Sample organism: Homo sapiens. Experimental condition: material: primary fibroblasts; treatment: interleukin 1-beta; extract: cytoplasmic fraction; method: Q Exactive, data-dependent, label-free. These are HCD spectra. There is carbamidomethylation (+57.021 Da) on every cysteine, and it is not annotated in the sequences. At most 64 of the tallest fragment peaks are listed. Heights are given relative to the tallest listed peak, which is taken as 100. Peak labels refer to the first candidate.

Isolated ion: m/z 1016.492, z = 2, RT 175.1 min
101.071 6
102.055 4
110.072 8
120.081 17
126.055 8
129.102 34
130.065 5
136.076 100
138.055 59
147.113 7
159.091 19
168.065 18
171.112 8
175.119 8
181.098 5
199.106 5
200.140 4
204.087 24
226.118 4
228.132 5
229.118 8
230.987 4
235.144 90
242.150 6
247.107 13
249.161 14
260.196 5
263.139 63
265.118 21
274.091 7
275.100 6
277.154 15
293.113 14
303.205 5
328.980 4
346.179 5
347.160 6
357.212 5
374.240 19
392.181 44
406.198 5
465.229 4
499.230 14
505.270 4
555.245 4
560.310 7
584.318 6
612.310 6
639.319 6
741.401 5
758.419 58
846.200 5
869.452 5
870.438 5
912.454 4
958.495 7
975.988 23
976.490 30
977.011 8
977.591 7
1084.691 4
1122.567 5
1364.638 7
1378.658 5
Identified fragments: 147.113 y1+ +K, 260.196 y2+ +L, 374.240 y3+ +N, 758.419 y6+ +PTW, 958.495 y8+ +AE, 1364.638 y12+, 263.139 b2+ +YV, 392.181 b3+ +E, 555.245 b4+ +Y, 129.102 y1-H2O+, 357.212 y3-NH3+, 869.452 y7-H2O+, 870.438 y7-NH3+, 235.144 a2+, 171.112 internal LG, 181.098 internal PT-H2O, 199.106 internal PT, 200.140 internal NL-CO, 228.132 internal NL, 229.118 internal VE, 242.150 internal LGA, 249.161 internal YL-CO, 265.118 internal EY-CO, 275.100 internal EY-H2O, 277.154 internal YL, 293.113 internal EY, 406.198 internal EYL, 499.230 internal PTWN, 612.310 internal PTWNL, 102.055 imm E, 136.076 imm Y, 159.091 imm W
Assignment: YVEYLGADYAEPTWNLK - high, 99%
Formula: C96H134N20O29; Monoisotopic mass: 2030.9626 Da; Backbone bonds with an ion: 9 of 16; Protein: Aminopeptidase N (ANPEP, P15144)